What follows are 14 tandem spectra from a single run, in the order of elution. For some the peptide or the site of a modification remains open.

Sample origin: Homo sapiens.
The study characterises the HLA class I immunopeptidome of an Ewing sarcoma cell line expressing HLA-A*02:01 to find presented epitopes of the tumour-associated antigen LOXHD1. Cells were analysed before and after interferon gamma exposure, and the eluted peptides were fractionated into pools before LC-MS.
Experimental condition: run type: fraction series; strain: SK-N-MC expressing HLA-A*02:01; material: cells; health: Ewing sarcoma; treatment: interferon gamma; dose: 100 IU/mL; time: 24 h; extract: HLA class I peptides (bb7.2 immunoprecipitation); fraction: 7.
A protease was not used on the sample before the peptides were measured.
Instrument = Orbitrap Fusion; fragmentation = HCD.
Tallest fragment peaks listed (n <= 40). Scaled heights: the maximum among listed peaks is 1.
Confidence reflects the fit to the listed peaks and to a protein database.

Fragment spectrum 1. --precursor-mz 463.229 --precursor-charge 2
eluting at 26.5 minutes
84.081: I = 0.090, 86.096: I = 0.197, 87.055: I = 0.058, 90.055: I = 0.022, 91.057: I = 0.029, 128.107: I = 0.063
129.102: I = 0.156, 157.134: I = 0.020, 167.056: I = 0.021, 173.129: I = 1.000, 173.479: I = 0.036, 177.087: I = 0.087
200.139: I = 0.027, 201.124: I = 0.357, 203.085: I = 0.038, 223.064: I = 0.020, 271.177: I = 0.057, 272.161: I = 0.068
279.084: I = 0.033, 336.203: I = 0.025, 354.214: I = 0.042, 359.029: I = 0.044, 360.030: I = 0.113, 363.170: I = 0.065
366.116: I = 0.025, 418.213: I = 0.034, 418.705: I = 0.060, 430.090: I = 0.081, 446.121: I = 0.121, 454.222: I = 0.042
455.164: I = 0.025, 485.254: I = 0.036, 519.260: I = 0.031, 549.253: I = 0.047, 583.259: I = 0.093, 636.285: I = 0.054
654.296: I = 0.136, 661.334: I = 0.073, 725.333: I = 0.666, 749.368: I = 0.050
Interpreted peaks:
ion	m/z
y1	90.06
y2	177.09
y4	455.16
y5	583.26
y6	654.30
y7	725.33
y7(2+)	363.17
b2	201.12
b3	272.16
b7	749.37
b8(2+)	418.71
y5-CH4SO	519.26
y6-H2O	636.29
y7-CH4SO	661.33
a2	173.13
prec-H2O(2+)	454.22
int(AK)	200.14
int(AAK)	271.18
int(MM[+15.9949])	279.08
int(MM[+15.9949]S)	366.12
immonium K-NH3	84.08
immonium L/I	86.10
Leading candidate: SIAAKMM[+15.9949]SA
ID confidence: 60%
Other contenders: SIAAKM[+15.9949]MSA (prob. 40%)
Positional isomers that this scan does not fully resolve.

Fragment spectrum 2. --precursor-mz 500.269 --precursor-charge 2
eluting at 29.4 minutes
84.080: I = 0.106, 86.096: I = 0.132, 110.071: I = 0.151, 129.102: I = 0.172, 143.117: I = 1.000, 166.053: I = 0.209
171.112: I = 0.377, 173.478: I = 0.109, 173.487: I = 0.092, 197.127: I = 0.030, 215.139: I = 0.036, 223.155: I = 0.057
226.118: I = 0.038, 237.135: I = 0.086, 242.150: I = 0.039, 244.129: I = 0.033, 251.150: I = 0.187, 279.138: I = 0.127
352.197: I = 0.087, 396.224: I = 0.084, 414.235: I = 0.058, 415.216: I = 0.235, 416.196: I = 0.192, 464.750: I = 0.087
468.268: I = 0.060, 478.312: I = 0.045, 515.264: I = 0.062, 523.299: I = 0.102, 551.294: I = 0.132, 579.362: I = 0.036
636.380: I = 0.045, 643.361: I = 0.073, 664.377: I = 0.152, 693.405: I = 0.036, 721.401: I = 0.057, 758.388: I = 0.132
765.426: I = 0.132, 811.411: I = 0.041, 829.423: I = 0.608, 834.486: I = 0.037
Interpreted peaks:
ion	m/z
y1	166.05
y2	279.14
y3	416.20
y4	515.26
y5	643.36
y6	758.39
y7	829.42
y7(2+)	415.22
y8(2+)	464.75
b2	171.11
b3	242.15
b7	721.40
b8	834.49
y2-CH4SO	215.14
y5-CH4SO	579.36
y7-CH4SO	765.43
y7-H2O	811.41
b7-H2O(2+)	352.20
a2	143.12
a7	693.41
prec-CH4SO(2+)	468.27
int(HL-CO)	223.16
int(VH)	237.14
int(DK)	244.13
int(HL)	251.15
int(VADK)	414.24
int(KVHL)	478.31
immonium K-NH3	84.08
immonium L/I	86.10
immonium H	110.07
Leading candidate: AVADKVHLM[+15.9949]
ID confidence: 99%
Mods: oxidation on M9 | Formula: C43H74N12O13S | Calculated mass: 998.5219 Da | Protein: E3 ubiquitin/ISG15 ligase TRIM25 (TRIM25, Q14258) | Residues: 592-600

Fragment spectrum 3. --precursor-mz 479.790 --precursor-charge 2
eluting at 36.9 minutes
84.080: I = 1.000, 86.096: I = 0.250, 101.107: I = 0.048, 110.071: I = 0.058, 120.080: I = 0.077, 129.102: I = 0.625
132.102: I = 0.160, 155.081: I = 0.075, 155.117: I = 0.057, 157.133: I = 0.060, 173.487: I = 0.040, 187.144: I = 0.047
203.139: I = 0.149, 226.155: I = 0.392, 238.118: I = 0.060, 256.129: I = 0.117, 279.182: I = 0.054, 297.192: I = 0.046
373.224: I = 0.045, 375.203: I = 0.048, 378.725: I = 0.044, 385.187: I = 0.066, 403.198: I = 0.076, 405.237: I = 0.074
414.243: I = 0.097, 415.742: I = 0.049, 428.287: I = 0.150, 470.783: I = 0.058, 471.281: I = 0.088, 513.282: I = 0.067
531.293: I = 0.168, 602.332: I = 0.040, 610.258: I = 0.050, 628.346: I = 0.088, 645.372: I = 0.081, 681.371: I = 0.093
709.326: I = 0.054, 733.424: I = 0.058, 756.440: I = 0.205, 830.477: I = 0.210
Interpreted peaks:
ion	m/z
y1	132.10
y2	203.14
y4	428.29
y7	733.42
y8	830.48
y8(2+)	415.74
b2	226.16
b5	531.29
b6	628.35
b7	756.44
b7(2+)	378.73
b8(2+)	414.24
b5-H2O	513.28
b8-H2O(2+)	405.24
a1	101.11
prec-H2O(2+)	470.78
prec-NH3(2+)	471.28
int(PG)	155.08
int(PGT-H2O)	238.12
int(PGT)	256.13
int(PKA)	297.19
int(FPK)	373.22
int(PGTF)	403.20
immonium K-NH3	84.08
immonium L/I	86.10
immonium F	120.08
Leading candidate: KPGTFPKAL
ID confidence: 99%
Mods: none | Formula: C46H75N11O11 | Calculated mass: 957.5648 Da

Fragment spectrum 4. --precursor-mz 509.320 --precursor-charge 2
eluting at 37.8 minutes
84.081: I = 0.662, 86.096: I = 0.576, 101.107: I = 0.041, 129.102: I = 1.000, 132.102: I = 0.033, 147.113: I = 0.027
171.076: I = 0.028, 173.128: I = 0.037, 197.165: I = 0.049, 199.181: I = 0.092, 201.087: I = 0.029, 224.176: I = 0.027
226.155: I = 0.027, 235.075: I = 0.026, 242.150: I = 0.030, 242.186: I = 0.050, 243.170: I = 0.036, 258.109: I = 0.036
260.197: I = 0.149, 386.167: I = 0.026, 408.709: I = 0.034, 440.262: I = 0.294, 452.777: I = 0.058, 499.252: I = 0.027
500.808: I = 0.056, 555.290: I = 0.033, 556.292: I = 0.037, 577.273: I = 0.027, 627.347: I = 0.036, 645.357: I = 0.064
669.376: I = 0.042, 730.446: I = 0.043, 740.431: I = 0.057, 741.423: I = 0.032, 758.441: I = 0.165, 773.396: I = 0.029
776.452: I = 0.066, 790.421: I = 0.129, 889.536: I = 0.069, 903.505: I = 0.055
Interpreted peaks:
ion	m/z
y1	132.10
y2	260.20
y7	776.45
y8	889.54
b2	242.19
b6	645.36
b7	758.44
y2-NH3	243.17
b2-H2O	224.18
b6-H2O	627.35
b7-H2O	740.43
a1	101.11
a7	730.45
prec-NH3(2+)	500.81
immonium K-NH3	84.08
immonium L/I	86.10
Leading candidate: KLQSTSIKL
ID confidence: 99%
Mods: none | Formula: C45H84N12O14 | Calculated mass: 1016.6230 Da | Protein: Integrator complex subunit 7 (INTS7, Q9NVH2) | Residues: 798-806

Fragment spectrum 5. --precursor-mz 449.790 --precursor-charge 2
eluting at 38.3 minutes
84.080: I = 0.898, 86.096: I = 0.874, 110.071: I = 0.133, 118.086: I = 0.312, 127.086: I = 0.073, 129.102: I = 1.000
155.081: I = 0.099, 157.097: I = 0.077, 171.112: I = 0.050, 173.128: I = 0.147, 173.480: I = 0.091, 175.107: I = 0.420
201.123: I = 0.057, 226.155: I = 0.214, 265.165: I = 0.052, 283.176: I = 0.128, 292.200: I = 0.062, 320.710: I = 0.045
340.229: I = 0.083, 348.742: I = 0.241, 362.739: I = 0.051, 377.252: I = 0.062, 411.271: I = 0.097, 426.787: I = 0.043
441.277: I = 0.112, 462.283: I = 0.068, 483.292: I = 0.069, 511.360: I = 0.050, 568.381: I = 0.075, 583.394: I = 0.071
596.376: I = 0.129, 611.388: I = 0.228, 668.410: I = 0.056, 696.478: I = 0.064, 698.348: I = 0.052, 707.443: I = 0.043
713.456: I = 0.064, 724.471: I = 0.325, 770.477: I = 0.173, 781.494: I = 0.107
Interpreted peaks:
ion	m/z
y1	118.09
y2	175.11
y7	713.46
y8	770.48
b3	283.18
b4	411.27
b6	611.39
b7	724.47
b7(2+)	362.74
b8	781.49
y2-H2O	157.10
b3-H2O	265.17
b7-NH3	707.44
a6	583.39
a7	696.48
prec-NH3(2+)	441.28
int(GP-CO)	127.09
int(GP)	155.08
int(IG)	171.11
int(SL-CO)	173.13
int(SL)	201.12
int(PK)	226.16
int(PKSLIG)	596.38
immonium K-NH3	84.08
immonium L/I	86.10
Leading candidate: KGPKSLIGV
ID confidence: 99%
Mods: none | Formula: C41H75N11O11 | Calculated mass: 897.5648 Da | Protein: UTP--glucose-1-phosphate uridylyltransferase (UGP2, Q16851) | Residues: 124-132

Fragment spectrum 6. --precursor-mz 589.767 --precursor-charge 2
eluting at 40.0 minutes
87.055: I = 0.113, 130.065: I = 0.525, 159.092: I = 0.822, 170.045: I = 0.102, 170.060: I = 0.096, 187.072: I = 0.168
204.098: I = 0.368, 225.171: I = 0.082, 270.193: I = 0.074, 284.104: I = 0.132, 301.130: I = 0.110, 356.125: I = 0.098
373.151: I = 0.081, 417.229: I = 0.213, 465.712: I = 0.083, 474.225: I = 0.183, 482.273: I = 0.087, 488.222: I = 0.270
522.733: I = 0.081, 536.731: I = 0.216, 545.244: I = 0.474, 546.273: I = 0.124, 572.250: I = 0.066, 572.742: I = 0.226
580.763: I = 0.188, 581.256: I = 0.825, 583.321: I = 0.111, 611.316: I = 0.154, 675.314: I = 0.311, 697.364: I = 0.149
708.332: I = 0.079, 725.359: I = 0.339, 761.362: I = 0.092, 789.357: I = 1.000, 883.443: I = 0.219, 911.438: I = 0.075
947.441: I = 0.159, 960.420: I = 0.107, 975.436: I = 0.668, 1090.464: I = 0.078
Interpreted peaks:
ion	m/z
y2	204.10
b2	270.19
b3	417.23
b4	546.27
b5	675.31
b6	789.36
b7	975.44
b7(2+)	488.22
b8(2+)	545.24
y2-NH3	187.07
y3-NH3	373.15
b4-CH4SO	482.27
b5-CH4SO	611.32
b6-CH4SO	725.36
b7-CH4SO	911.44
b8-NH3(2+)	536.73
a6	761.36
a7	947.44
prec-H2O(2+)	580.76
prec-NH3(2+)	581.26
int(NW)	301.13
immonium N	87.06
immonium W	159.09
Leading candidate: RLM[+15.9949]EENWNA
ID confidence: 99%
Mods: oxidation on M3 | Formula: C49H75N15O17S | Calculated mass: 1177.5186 Da | Protein: Zona pellucida sperm-binding protein 3 (ZP3, P21754) | Residues: 175-183

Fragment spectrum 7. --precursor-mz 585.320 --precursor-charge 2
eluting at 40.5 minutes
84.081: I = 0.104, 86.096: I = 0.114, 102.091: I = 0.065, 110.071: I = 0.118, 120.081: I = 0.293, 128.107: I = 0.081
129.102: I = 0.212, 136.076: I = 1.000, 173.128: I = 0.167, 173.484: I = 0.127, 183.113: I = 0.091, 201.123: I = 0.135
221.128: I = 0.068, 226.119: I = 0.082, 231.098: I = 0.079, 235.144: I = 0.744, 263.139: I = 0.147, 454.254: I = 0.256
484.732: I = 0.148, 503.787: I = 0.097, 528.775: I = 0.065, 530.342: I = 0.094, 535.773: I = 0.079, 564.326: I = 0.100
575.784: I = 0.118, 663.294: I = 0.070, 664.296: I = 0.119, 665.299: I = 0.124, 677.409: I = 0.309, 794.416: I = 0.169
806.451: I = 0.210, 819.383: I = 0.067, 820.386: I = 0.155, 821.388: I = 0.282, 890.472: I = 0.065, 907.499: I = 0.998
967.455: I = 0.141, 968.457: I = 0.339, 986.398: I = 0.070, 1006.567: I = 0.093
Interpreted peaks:
ion	m/z
y4	530.34
y5	677.41
y6	806.45
y7	907.50
y7(2+)	454.25
y8	1006.57
y8(2+)	503.79
b2	263.14
y7-NH3	890.47
a2	235.14
int(VT-CO)	173.13
int(VT-H2O)	183.11
int(VT)	201.12
int(TE)	231.10
immonium K-NH3	84.08
immonium L/I	86.10
immonium F	120.08
immonium Y	136.08
Leading candidate: YVTEFNKRL
ID confidence: 99%
Mods: none | Formula: C54H84N14O15 | Calculated mass: 1168.6241 Da | Protein: Alpha-protein kinase 1 (ALPK1, Q96QP1) | Residues: 1091-1099

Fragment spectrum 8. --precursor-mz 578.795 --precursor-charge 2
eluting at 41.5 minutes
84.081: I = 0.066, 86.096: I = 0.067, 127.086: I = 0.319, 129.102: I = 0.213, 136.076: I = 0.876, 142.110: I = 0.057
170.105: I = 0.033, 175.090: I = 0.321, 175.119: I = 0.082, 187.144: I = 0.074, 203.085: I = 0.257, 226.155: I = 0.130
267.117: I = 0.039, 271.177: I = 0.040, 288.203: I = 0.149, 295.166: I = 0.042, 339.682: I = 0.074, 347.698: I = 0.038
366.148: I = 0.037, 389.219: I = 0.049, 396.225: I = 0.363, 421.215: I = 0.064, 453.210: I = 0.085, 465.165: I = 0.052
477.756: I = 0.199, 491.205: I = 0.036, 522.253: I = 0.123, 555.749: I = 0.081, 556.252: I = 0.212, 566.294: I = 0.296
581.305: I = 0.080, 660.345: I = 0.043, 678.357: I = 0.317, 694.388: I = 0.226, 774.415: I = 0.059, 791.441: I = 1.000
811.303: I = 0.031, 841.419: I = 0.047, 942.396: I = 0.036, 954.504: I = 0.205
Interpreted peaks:
ion	m/z
y2	288.20
y4	566.29
y5	694.39
y5(2+)	347.70
y6	791.44
y6(2+)	396.23
y7	954.50
y7(2+)	477.76
b2	203.09
b3	366.15
y2-NH3	271.18
y6-NH3	774.42
a2	175.09
int(PK)	226.16
int(YPK)	389.22
int(PKYDR)	660.35
immonium K-NH3	84.08
immonium L/I	86.10
immonium Y	136.08
Leading candidate: AMYPKYDRI
ID confidence: 99%
Mods: none | Formula: C53H81N13O14S | Calculated mass: 1155.5747 Da | Protein: DNA replication licensing factor MCM2 (MCM2, P49736) | Residues: 269-277

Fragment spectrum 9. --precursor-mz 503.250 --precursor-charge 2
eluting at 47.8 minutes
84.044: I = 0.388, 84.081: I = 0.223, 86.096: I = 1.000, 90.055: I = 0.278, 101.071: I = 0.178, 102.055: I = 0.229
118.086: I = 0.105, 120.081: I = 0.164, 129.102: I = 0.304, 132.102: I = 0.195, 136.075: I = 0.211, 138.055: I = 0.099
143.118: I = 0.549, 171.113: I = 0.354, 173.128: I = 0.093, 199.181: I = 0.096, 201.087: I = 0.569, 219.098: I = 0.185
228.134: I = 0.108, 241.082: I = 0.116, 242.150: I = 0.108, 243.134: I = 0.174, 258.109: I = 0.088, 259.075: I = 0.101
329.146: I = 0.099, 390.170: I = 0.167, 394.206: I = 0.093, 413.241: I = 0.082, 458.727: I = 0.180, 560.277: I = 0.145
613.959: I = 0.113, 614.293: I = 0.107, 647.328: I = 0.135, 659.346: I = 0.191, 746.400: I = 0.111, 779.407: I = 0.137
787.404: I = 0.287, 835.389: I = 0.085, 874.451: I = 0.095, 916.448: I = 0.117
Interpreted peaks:
ion	m/z
y1	90.06
y2	219.10
y7	835.39
b2	171.11
b4	413.24
b5	560.28
b6	659.35
b7	787.40
b8	916.45
y2-H2O	201.09
y3-H2O	329.15
a2	143.12
int(VQ)	228.13
int(IE)	243.13
int(QE)	258.11
int(IEM[+15.9949])	390.17
immonium E-H2O	84.04
immonium L/I	86.10
immonium Q	101.07
immonium E	102.06
Leading candidate: AVIEM[+15.9949]VQEA
ID confidence: 99%
Mods: oxidation on M5 | Formula: C42H72N10O16S | Calculated mass: 1004.4848 Da | Protein: Aprataxin (APTX, Q7Z2E3) | Residues: 306-314

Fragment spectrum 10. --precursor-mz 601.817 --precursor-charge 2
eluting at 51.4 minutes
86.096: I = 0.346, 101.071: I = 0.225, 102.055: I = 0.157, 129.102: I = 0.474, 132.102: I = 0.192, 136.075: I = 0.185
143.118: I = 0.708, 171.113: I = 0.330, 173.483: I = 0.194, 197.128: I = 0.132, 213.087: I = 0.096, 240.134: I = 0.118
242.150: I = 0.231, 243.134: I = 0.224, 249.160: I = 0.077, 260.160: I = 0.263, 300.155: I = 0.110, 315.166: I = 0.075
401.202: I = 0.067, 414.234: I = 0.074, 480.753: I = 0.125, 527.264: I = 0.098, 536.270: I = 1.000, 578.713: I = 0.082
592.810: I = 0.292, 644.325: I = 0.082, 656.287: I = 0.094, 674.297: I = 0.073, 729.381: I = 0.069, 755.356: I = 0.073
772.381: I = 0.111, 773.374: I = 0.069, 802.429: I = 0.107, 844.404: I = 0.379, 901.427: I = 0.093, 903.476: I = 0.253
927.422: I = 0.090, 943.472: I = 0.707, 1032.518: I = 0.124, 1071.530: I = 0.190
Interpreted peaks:
ion	m/z
y1	132.10
y2	260.16
y7	802.43
y8	903.48
y9	1032.52
b2	171.11
b3	300.16
b4	401.20
b7	729.38
b8	844.40
b9	943.47
b10	1071.53
b10(2+)	536.27
y2-H2O	242.15
y2-NH3	243.13
b10-H2O(2+)	527.26
a2	143.12
prec-H2O(2+)	592.81
int(KAD)	315.17
int(KADV)	414.23
immonium L/I	86.10
immonium Q	101.07
immonium E	102.06
Leading candidate: GLETEKADVQL
ID confidence: 99%
Mods: none | Formula: C51H87N13O20 | Calculated mass: 1201.6190 Da | Protein: Caveolin-2 (CAV2, P51636) | Residues: 2-12

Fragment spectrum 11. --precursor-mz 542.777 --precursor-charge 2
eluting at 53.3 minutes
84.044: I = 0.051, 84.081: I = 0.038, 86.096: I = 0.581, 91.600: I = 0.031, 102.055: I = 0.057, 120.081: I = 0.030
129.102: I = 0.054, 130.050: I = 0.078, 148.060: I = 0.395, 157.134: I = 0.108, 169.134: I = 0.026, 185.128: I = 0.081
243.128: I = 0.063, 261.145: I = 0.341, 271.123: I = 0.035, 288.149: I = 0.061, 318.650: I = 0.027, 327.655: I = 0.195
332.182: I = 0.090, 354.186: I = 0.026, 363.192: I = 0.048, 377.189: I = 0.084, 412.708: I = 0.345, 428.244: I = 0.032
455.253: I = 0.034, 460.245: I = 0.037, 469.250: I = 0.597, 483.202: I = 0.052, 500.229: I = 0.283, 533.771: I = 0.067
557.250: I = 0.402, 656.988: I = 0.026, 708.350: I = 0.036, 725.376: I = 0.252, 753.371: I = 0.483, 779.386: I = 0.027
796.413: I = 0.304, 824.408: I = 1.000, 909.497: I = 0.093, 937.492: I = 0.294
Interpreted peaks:
ion	m/z
y1	148.06
y2	261.15
y3	332.18
b2	288.15
b4	500.23
b5	557.25
b6(2+)	327.66
b7	753.37
b7(2+)	377.19
b8	824.41
b8(2+)	412.71
b9	937.49
b9(2+)	469.25
y1-H2O	130.05
y8-H2O	779.39
b2-NH3	271.12
b4-NH3	483.20
b6-H2O(2+)	318.65
b9-H2O(2+)	460.25
a7	725.38
a8	796.41
a9	909.50
prec-H2O(2+)	533.77
int(AL-CO)	157.13
int(AL)	185.13
immonium E-H2O	84.04
immonium L/I	86.10
immonium E	102.06
Leading candidate: RMPDGPVALE
ID confidence: 99%
Mods: none | Formula: C46H77N13O15S | Calculated mass: 1083.5383 Da | Protein: Cytoplasmic dynein 1 heavy chain 1 (DYNC1H1, Q14204) | Residues: 1025-1034

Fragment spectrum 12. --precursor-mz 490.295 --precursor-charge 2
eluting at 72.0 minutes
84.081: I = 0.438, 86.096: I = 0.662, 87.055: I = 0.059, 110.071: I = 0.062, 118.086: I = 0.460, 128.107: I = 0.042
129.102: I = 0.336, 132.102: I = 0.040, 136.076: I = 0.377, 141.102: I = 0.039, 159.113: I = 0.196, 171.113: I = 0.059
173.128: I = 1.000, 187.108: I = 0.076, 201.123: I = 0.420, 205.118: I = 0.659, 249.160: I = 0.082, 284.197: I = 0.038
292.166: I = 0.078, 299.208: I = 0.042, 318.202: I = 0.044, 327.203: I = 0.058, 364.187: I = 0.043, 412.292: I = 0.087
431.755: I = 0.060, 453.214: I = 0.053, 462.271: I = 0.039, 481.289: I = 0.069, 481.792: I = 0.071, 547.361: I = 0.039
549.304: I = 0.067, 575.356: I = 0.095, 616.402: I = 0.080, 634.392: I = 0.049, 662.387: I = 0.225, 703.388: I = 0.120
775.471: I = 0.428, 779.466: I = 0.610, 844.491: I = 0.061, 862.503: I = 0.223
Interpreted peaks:
ion	m/z
y1	118.09
y2	205.12
y3	318.20
y6	616.40
y7	779.47
b2	201.12
b3	364.19
b5	549.30
b6	662.39
b7	775.47
b8	862.50
b8(2+)	431.76
y2-H2O	187.11
b8-H2O	844.49
a2	173.13
a6	634.39
prec-H2O(2+)	481.29
int(GL)	171.11
int(GLL)	284.20
int(YK)	292.17
int(KGL)	299.21
int(KGLL)	412.29
int(LYKG)	462.27
immonium K-NH3	84.08
immonium L/I	86.10
immonium Y	136.08
prec-H2O(2+) iso1	481.79
Leading candidate: SLYKGLLSV
ID confidence: 99%
Mods: none | Formula: C46H78N10O13 | Calculated mass: 978.5750 Da | Protein: DNA repair and recombination protein RAD54B (RAD54B, Q9Y620) | Residues: 618-626

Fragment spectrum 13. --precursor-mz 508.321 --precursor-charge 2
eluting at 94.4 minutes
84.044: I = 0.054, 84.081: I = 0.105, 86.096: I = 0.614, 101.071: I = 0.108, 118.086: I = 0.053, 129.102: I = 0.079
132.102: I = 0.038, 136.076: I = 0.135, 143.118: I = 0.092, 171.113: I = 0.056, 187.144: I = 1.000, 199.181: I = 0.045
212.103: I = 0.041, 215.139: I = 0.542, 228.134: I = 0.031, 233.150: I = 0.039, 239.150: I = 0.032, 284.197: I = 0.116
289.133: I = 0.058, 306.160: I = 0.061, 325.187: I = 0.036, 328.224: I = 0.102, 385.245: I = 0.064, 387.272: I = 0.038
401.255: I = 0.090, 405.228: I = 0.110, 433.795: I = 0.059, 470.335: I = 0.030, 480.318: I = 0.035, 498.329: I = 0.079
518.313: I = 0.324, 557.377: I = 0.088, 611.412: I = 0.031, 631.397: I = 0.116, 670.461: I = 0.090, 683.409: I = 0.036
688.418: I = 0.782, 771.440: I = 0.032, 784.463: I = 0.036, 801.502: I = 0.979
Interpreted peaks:
ion	m/z
y2	306.16
y3	405.23
y4	518.31
y5	631.40
y6	688.42
y7	801.50
y7(2+)	401.26
b2	215.14
b3	328.22
b4	385.25
b5	498.33
b6	611.41
b8(2+)	433.80
y2-NH3	289.13
b5-H2O	480.32
a2	187.14
a5	470.34
int(LG-CO)	143.12
int(LG)	171.11
int(LLG)	284.20
immonium L/I	86.10
Leading candidate: TLLGIIVRM
ID confidence: 98%
Mods: none | Formula: C46H86N12O11S | Calculated mass: 1014.6260 Da | Protein: WD repeat-containing protein 26 (WDR26, Q9H7D7) | Residues: 203-211

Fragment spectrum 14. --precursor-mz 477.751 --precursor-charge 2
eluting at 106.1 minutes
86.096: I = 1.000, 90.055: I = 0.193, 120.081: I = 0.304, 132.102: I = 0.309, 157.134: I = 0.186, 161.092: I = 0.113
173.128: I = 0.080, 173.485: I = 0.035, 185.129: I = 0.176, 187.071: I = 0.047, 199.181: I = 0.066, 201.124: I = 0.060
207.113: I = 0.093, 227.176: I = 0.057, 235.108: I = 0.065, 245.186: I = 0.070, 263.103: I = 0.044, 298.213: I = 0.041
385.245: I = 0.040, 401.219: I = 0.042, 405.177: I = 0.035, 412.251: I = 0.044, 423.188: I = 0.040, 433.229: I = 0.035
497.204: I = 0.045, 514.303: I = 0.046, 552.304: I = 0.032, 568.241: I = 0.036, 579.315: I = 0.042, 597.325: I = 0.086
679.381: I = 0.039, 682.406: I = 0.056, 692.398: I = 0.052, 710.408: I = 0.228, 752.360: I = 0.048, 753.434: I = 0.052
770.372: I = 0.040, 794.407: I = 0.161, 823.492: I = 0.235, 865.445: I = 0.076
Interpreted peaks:
ion	m/z
y1	90.06
y2	161.09
y4	423.19
y7	770.37
b2	185.13
b3	298.21
b4	385.25
b6	679.38
b7	794.41
b8	865.45
y4-H2O	405.18
y7-H2O	752.36
b5-H2O	514.30
a2	157.13
int(IS-CO)	173.13
int(DA)	187.07
int(LI-CO)	199.18
int(IS)	201.12
int(SF-CO)	207.11
int(LI)	227.18
int(SF)	235.11
int(FD)	263.10
int(SFFD)	497.20
immonium L/I	86.10
immonium F	120.08
Leading candidate: ALISFFDAA
ID confidence: 99%
Mods: none | Formula: C46H67N9O13 | Calculated mass: 953.4858 Da | Protein: BBSome complex member BBS7 (BBS7, Q8IWZ6) | Residues: 707-715